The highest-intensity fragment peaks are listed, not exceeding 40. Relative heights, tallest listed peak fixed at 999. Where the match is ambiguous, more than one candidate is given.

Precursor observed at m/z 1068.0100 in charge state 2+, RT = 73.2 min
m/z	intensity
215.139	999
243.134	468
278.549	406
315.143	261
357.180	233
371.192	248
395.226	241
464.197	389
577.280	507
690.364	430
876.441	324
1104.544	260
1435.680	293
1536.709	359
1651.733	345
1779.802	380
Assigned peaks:
215.14 → a2
243.13 → b2
395.23 → b4-18
464.20 → y4
577.28 → y5
690.36 → y6
876.44 → y7
1104.54 → y9
1435.68 → y12
1536.71 → y13
1651.73 → y14
1779.80 → y16
Likeliest peptide: EILGADTDESDIWILDSDK
Match confidence: confident
Mods: none
Calculated mass: 2133.9954 Da
Error: +4.7 ppm
Explained intensity: 81%
Protein's organism: Saccharomyces cerevisiae
Neutral mass: 2134.005 Da

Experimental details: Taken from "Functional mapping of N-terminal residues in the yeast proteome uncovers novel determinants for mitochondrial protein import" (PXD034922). Sampled organism(s): Saccharomyces cerevisiae. The sample: strain: BY4741; material: cells; genotype: ARD1-protein A tagged; treatment: bait Ard1p (NatA); extract: IgG affinity purification of translating ribosomes (sel-TRAP). The protein sample was treated with trypsin for digestion. MS instrument: Q Exactive | fragmentation: HCD.